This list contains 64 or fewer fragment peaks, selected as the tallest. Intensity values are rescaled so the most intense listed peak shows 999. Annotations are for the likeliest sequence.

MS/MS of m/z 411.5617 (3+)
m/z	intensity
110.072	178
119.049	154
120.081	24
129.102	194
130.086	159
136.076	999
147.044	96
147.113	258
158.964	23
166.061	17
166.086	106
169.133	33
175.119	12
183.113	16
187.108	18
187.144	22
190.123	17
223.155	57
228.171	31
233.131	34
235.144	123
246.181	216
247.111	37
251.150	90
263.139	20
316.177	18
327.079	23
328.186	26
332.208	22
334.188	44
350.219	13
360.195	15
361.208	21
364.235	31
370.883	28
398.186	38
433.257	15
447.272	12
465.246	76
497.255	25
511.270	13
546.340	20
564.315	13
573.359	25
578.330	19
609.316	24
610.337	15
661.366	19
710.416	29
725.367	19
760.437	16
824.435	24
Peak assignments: 147.113 [y1 +K] | 246.181 [y2 +V] | 361.208 [y3 +N[Deamidated]] | 573.359 [y5 +LV] | 710.416 [y6 +H] | 263.139 [b2 +YV] | 129.102 [y1-H2O] | 130.086 [y1-NH3] | 228.171 [y2-H2O] | 235.144 [a2] | 223.155 [int(IH-CO)] | 247.111 [int(VM[Oxidation])] | 251.150 [int(IH)] | 328.186 [int(LVN[Deamidated])] | 350.219 [int(HLV)] | 360.195 [int(VM[Oxidation]I)] | 364.235 [int(IHL)] | 398.186 [int(M[Oxidation]IH)] | 465.246 [int(HLVN[Deamidated])] | 497.255 [int(VM[Oxidation]IH)] | 511.270 [int(M[Oxidation]IHL)] | 110.072 [H immonium] | 136.076 [Y immonium]
Best candidate: YVM[Oxidation]IHLVN[Deamidated]VK
Reliability: secure
Modifications: oxidation on M3 and deamidation on N8
Molecular formula: C57H93N13O15S
Precursor error: -0.2 ppm
Explained intensity: 75%
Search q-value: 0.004
Protein's organism: Rattus norvegicus
Neutral mass: 1231.663 Da
Residues whose order the peaks leave open: Y1-V2, M3-I4, L6-V7

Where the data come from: The sample is from Rattus norvegicus. Conditions of this sample: method: nanoLC-MS/MS, data-dependent acquisition, label-free. Enzyme: trypsin.